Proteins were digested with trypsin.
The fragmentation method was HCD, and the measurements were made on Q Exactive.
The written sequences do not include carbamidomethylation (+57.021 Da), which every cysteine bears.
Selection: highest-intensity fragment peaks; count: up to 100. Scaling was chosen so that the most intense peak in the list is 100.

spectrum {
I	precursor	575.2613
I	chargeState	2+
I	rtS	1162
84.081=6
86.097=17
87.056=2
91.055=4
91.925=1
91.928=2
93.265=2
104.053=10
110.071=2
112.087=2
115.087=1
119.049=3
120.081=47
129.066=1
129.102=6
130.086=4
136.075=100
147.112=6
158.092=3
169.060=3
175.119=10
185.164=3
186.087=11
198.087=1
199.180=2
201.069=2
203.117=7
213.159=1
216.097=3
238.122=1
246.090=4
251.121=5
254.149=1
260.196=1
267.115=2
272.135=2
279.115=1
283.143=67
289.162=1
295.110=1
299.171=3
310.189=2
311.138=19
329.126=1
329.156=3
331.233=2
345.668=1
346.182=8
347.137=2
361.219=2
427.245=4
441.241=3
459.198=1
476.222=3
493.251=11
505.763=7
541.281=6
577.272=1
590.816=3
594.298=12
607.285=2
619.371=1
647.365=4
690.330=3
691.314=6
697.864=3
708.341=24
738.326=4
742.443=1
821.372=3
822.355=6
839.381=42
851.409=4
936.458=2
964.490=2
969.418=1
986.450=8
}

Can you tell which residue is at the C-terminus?
That is arginine (R).

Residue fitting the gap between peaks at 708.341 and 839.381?
Between the peaks lies a gap of 131.040, matching methionine (M), for which the residue mass is 131.040.

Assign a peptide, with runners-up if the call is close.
{"YFMNTFGNR": "99%"}

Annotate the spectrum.
87.06  N immonium
104.05  M immonium
112.09  R-NH3 immonium
120.08  F immonium
136.08  Y immonium
158.09  y1-NH3+
175.12  y1+
198.09  internal-NT-H2O
216.10  internal-NT
246.09  internal-MN
251.12  internal-FM-CO
272.14  y2-NH3+
279.12  internal-FM
283.14  a2+
289.16  y2+
311.14  b2+
329.13  internal-MNT-H2O
329.16  y3-NH3+
345.67  y6-H2O++
346.18  y3+
347.14  internal-MNT
476.22  y4-NH3+
493.25  y4+
577.27  y5-NH3+
594.30  y5+
690.33  y6-H2O+
691.31  y6-NH3+
708.34  y6+
821.37  y7-H2O+
822.36  y7-NH3+
839.38  y7+
969.42  y8-NH3+
986.45  y8+

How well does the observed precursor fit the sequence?
The error is +0.6 ppm relative to the theoretical m/z of 575.2609.

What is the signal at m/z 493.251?
The peak at m/z 493.251 comes from y4+, that is, the last 4 residues (FGNR), charge 1+.